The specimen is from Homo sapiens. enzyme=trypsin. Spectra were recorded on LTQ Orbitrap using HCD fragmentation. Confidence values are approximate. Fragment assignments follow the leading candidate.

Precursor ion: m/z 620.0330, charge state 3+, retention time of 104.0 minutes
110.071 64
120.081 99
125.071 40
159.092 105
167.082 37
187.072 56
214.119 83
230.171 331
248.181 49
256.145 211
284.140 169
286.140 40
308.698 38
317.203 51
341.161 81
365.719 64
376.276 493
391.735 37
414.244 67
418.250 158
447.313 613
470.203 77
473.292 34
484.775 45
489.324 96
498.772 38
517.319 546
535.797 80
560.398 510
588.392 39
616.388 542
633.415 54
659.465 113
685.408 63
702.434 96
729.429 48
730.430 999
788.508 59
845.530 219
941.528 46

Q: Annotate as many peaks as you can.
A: 376.276 -> y1, 447.313 -> y2, 560.398 -> y3, 659.465 -> y4, 788.508 -> y5, 845.530 -> y6, 317.203 -> b1, 418.250 -> b2, 517.319 -> b3, 616.388 -> b4, 730.430 -> b5, 489.324 -> a3, 588.392 -> a4, 702.434 -> a5, 187.072 -> GE internal, 214.119 -> VN internal, 256.145 -> PW-CO internal, 284.140 -> PW internal, 286.140 -> GEV internal, 341.161 -> PWG internal, 470.203 -> PWGE internal, 159.092 -> Imm-W, 230.171 -> whole tag

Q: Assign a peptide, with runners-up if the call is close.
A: [+229.1629]-STVVNPWGEVLAK[+229.1629]
Certainty: confident, 99%

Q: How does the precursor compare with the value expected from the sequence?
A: We calculate m/z 620.0328, so the error is +0.3 ppm.